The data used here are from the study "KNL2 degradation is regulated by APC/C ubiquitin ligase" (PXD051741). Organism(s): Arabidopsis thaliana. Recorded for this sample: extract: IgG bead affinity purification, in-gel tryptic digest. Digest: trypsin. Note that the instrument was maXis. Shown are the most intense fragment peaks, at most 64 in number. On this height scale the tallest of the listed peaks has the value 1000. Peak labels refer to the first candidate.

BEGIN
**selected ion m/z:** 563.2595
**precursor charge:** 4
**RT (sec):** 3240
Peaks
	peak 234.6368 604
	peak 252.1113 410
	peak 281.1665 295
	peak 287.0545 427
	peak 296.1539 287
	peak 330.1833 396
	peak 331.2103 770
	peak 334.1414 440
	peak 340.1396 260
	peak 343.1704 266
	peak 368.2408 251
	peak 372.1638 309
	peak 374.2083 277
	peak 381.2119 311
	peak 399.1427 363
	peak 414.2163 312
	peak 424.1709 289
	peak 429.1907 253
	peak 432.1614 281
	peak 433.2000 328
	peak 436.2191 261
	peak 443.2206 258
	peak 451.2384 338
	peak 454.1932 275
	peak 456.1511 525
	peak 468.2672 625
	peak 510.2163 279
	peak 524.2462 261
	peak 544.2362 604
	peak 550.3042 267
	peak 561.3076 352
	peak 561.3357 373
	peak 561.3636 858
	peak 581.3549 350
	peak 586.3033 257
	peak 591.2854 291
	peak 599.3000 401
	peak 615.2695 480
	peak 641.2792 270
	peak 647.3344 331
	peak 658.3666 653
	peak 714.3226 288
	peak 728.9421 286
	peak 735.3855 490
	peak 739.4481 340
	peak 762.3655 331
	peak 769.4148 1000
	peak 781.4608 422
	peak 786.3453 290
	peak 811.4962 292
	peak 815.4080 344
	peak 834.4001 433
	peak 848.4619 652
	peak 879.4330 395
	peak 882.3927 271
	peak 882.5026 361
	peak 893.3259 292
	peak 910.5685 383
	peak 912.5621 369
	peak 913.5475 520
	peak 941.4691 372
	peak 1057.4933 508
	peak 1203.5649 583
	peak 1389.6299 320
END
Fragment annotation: y3 +GVR at 331.2103 | y4 +H at 468.2672 | y4^2+ at 234.6368 | y5 +I at 581.3549 | y7 +GM at 769.4148 | y9 +GD at 941.4691 | y11 +FD at 1203.5649 | y12 +W at 1389.6299 | b3 +FDA at 334.1414 | b9^2+ at 524.2462 | y4-NH3 at 451.2384 | internal-AGYH at 429.1907 | internal-GYHW at 544.2362
ID: FDAVAGYHWFDGDGMIHGVR
Confidence in the match: 90%
Runners-up: nothing close
Modified residues: none
Chemical formula: C103H140N28O28S
Precursor mass error: -1.0 ppm
Backbone bonds with an ion: 8 of 19
Neutral mass: 2249.009 Da
Order taken from the database: F1-A3, V4-H8, F10-D11, G12-D13, G14-M15, G18-R20